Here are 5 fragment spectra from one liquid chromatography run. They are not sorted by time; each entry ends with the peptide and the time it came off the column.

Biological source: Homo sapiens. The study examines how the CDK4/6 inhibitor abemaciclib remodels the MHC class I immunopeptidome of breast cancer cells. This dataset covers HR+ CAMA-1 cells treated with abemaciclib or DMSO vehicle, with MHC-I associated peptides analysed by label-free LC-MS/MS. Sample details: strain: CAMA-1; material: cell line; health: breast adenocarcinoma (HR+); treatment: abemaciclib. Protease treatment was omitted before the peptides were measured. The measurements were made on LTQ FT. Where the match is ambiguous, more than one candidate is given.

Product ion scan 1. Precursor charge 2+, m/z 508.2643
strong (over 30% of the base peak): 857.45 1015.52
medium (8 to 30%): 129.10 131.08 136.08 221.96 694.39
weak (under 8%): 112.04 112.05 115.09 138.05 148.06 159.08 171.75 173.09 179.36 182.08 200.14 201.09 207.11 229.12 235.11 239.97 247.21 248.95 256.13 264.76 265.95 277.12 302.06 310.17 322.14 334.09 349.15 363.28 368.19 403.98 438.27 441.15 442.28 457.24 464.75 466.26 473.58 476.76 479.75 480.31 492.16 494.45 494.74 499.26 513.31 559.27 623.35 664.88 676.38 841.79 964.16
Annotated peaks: 182.08: y1 +Y, 310.17: y2 +K, 438.27: y3 +K, 623.35: y5 +NA, 694.39: y6 +A, 857.45: y7 +Y, 464.75: y8^2+ +A, 159.08: b2 +SA, 322.14: b3 +Y, 131.08: a2, 499.26: precursor-H2O^2+, 1015.52: precursor, 349.15: internal YAN, 136.08: immonium Y
Assignment: SAYANAKKY (almost certain, 99%)
tR = 16.1 min

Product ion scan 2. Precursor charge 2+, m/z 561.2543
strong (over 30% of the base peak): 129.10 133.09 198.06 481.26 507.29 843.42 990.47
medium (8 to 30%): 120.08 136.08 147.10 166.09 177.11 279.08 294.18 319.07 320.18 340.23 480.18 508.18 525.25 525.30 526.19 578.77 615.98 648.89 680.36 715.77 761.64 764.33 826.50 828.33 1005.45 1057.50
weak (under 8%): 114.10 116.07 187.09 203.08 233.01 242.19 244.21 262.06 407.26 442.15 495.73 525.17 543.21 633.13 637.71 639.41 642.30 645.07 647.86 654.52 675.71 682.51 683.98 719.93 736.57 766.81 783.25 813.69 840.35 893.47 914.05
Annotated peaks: 166.09: y1 +F, 294.18: y2 +K, 407.26: y3 +L, 680.36: y6 +SGE, 843.42: y7 +Y, 990.47: y8 +M[Oxidation], 495.73: y8^2+, 279.08: b2 +MM[Oxidation], 442.15: b3 +Y, 828.33: b7, 764.33: b7-CH4SO, 120.08: immonium F, 136.08: immonium Y
Assignment: MM[Oxidation]YSGELKF (highly likely, 95%) / M[Oxidation]MYSGELKF (less likely, 5%)
The site of the modification is ambiguous.
tR = 76.9 min

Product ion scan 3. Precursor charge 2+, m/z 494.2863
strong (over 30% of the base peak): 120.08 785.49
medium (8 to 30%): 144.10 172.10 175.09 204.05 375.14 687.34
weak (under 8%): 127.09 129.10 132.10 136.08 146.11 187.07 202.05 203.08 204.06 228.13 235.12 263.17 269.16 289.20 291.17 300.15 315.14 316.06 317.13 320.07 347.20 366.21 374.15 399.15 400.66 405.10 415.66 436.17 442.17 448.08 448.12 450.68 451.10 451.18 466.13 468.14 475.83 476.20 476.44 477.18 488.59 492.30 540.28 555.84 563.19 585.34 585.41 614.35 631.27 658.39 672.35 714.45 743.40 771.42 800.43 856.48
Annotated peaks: 585.41: y5, 714.45: y6 +E, 785.49: y7 +A, 203.08: b2 +AM, 672.35: b6, 771.42: b7 +V, 175.09: a2
Assignment: AMAELRVVV (almost certain, 99%)
tR = 77.7 min

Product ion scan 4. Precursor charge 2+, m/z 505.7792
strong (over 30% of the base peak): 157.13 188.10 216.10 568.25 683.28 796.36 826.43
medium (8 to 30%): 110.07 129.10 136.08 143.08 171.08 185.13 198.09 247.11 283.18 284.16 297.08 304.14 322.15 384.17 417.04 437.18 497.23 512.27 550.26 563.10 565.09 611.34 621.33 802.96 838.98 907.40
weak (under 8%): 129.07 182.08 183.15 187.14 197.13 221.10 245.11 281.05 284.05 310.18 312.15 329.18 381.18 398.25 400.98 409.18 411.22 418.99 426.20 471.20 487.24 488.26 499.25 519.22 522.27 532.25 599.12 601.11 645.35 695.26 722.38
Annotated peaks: 182.08: y1 +Y, 310.18: y2 +K, 411.22: y3 +T, 512.27: y4 +T, 611.34: y5 +V, 826.43: y7 +SQ, 185.13: b2 +AI, 157.13: a2, 136.08: immonium Y
Assignment: AISQVTTKY (almost certain, 99%)
Likely interfering peptide: NTIDPSHPM (2+), giving 216.10: b2, 247.11: y2, 329.18: b3, 384.17: y3, 471.20: y4, 568.25: y5, 683.28: y6, 796.36: y7
tR = 38.8 min

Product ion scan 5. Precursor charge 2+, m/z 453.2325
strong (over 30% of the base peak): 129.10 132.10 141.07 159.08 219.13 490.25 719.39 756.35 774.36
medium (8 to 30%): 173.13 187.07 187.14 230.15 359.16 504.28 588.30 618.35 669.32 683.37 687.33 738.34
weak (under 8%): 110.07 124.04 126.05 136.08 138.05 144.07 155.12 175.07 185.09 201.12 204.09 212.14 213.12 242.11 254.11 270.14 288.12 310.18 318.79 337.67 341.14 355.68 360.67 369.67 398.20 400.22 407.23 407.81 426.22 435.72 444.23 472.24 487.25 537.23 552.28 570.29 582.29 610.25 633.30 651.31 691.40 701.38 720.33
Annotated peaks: 132.10: y1 +L, 219.13: y2 +S, 490.25: y5 +PSS, 618.35: y6 +K, 719.39: y7 +T, 187.07: b2 +GE, 288.12: b3 +T, 687.33: b7, 774.36: b8 +S, 201.12: y2-H2O, 472.24: y5-H2O, 701.38: y7-H2O, 398.20: b4-H2O, 582.29: b6-H2O, 669.32: b7-H2O, 756.35: b8-H2O, 159.08: a2, 444.23: precursor-H2O^2+, 175.07: internal SS, 185.09: internal PS, 212.14: internal TK-H2O, 230.15: internal TK, 359.16: internal PSSS, 400.22: internal KPSS
Assignment: GETKPSSSL (almost certain, 99%)
tR = 18.9 min